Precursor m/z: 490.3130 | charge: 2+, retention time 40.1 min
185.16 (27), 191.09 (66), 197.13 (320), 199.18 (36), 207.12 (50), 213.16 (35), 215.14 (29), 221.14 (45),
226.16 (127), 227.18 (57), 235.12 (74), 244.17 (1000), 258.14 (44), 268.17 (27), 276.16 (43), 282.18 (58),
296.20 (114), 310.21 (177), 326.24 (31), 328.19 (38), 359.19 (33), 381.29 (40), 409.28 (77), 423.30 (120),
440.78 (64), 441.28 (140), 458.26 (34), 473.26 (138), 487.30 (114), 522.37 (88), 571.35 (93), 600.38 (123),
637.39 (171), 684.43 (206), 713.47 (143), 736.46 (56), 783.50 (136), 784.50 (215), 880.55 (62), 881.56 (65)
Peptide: VPVILVDPK (0.99)
Modifications: none
Calculated monoisotopic mass: 978.6114 Da
Share of listed intensity explained: 71%
Backbone bonds with an ion: 7 of 8
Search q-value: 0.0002
Source protein: Helicase HerA central domain-containing protein (CT1094, Q8KDF6)
Residues: 66-74
Observed mass: 978.611 Da
Order taken from the database: P8-K9
Assignments: {"VI-CO internal": 185.16, "b_2": 197.13, "IL-CO internal": 199.18, "VI internal": 213.16, "y_2-H2O": 226.16, "IL internal": 227.18, "y_2": 244.17, "b_3": 296.20, "PVI internal": 310.21, "VIL internal": 326.24, "LVD internal": 328.19, "y_3": 359.19, "a_4": 381.29, "b_4": 409.28, "PVIL internal": 423.30, "y_8(2+)": 440.78, "y_4": 458.26, "b_5": 522.37, "y_5": 571.35, "PVILVD internal": 637.39, "y_6": 684.43, "b_7": 736.46, "y_7": 783.50, "y_8": 880.55, "y_8 13C": 881.56}

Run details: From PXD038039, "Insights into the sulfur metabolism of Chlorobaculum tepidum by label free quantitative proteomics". The sample comes from Chlorobaculum tepidum TLS. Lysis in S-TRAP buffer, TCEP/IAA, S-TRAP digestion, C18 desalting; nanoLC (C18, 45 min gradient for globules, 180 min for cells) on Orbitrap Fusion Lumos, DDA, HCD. Sample details: material: extracellular sulfur globules; time: 40 hours post incubation. Digestion: trypsin. The data were collected using HCD fragmentation.